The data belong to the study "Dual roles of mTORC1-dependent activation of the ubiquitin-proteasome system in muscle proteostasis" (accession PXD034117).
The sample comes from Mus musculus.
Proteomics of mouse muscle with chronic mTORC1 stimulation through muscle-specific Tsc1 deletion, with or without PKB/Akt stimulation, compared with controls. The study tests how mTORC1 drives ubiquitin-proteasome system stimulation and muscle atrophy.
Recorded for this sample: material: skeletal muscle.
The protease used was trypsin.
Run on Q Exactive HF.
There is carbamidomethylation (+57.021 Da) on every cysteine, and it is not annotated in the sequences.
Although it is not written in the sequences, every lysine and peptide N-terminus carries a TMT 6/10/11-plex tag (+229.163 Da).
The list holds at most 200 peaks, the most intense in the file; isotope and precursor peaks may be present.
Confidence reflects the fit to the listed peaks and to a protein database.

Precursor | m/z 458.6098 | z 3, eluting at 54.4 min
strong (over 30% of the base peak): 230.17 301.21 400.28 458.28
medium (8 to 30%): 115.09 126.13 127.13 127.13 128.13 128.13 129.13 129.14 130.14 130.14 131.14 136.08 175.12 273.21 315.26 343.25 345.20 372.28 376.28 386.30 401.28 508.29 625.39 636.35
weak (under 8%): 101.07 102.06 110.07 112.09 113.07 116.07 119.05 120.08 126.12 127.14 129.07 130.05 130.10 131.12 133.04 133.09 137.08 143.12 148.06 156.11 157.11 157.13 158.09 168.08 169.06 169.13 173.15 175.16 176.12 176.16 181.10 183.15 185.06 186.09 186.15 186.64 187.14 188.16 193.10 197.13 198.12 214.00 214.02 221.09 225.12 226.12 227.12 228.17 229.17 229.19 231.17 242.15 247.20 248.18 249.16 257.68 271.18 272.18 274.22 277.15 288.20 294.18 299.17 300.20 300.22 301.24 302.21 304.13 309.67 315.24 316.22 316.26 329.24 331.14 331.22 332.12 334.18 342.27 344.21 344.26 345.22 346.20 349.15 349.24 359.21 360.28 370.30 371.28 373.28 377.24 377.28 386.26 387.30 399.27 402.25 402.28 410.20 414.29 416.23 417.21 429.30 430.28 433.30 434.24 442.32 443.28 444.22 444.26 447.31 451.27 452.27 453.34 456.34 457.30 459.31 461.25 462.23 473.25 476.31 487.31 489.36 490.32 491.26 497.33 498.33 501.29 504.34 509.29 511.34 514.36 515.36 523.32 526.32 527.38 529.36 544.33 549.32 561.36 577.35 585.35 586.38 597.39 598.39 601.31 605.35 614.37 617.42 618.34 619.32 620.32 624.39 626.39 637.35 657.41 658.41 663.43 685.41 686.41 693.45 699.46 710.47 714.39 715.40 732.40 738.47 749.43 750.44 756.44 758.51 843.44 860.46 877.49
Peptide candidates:
* AVPQLQGYLR [confident, 99%]
Modified residues: only the fixed ones
Calculated monoisotopic mass: 1372.8030 Da
Bonds covered: 9 of 9
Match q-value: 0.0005
Interpreted peaks: {"175.12": "y1", "288.20": "y2", "451.27": "y3", "508.29": "y4", "636.35": "y5", "749.43": "y6", "877.49": "y7", "301.21": "b1", "400.28": "b2", "497.33": "b3", "625.39": "b4", "738.47": "b5", "157.11": "y1-H2O", "158.09": "y1-NH3", "271.18": "y2-NH3", "434.24": "y3-NH3", "491.26": "y4-NH3", "619.32": "y5-NH3", "732.40": "y6-NH3", "860.46": "y7-NH3", "273.21": "a1", "372.28": "a2", "597.39": "a4", "710.47": "a5", "169.13": "internal VP-CO", "186.09": "internal QG", "193.10": "internal GY-CO", "197.13": "internal VP", "198.12": "internal PQ-CO", "221.09": "internal GY", "226.12": "internal PQ", "242.15": "internal QL", "249.16": "internal YL-CO", "277.15": "internal YL", "299.17": "internal LQG", "334.18": "internal GYL", "349.15": "internal QGY", "462.23": "internal LQGY", "101.07": "Imm-Q", "112.09": "Imm-R-NH3", "136.08": "Imm-Y", "230.17": "cleaved tag", "126.12": "reporter", "126.13": "reporter", "127.13": "reporter", "127.13": "reporter", "127.14": "reporter", "128.13": "reporter", "128.13": "reporter", "129.13": "reporter", "129.14": "reporter", "130.14": "reporter", "130.14": "reporter", "131.14": "reporter", "137.08": "Imm-Y isotope", "176.12": "y1 isotope", "227.12": "internal PQ isotope", "231.17": "cleaved tag isotope", "272.18": "y2-NH3 isotope", "274.22": "a1 isotope", "302.21": "b1 isotope", "373.28": "a2 isotope", "401.28": "b2 isotope", "402.28": "b2 2nd isotope", "452.27": "y3 isotope", "498.33": "b3 isotope", "509.29": "y4 isotope", "598.39": "a4 isotope", "620.32": "y5-NH3 isotope", "626.39": "b4 isotope", "637.35": "y5 isotope", "750.44": "y6 isotope"}